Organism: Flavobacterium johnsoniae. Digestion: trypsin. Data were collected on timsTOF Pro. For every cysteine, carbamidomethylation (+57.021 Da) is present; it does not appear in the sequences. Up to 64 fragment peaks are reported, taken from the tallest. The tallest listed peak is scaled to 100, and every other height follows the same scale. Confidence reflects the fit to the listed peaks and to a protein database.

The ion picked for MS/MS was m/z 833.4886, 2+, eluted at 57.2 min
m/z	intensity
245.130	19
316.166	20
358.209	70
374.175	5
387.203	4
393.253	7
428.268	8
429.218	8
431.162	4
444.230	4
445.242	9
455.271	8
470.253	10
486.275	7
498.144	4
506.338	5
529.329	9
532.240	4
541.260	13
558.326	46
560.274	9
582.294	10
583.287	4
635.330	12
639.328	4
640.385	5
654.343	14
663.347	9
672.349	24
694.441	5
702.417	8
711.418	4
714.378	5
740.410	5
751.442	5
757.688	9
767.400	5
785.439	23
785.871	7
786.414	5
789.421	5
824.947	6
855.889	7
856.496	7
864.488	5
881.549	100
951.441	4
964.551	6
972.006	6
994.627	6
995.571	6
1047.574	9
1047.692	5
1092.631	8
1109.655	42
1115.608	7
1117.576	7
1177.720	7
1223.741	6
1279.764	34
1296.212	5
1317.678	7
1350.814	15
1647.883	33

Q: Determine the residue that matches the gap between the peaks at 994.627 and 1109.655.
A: Subtraction gives 115.028, which matches the residue mass of aspartate (D) (115.027).

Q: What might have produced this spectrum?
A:
1. IMAAGLDIPLLSIPKN [0.99]

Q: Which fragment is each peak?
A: 358.209 y3 +PKN | 558.326 y5 +SI | 881.549 y8 +PLL | 994.627 y9 +I | 1109.655 y10 +D | 1279.764 y12 +GL | 640.385 y12++ | 1350.814 y13 +A | 711.418 y14++ +A | 245.130 b2 +IM | 316.166 b3 +A | 387.203 b4 +A | 444.230 b5 +G | 672.349 b7 +LD | 995.571 b10 +IPL | 1092.631 y10-NH3 | 702.417 y14-H2O++ | 767.400 b8-H2O

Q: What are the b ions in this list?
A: b2, b3, b4, b5, b7 and b10.

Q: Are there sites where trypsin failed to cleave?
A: 1 missed, following K15.

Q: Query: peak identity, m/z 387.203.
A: That's b4 at m/z 387.203, in other words the first 4 residues (IMAA), charge 1+.

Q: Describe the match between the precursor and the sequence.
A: The theoretical value, m/z 833.4840, yields a relative error of +5.5 ppm.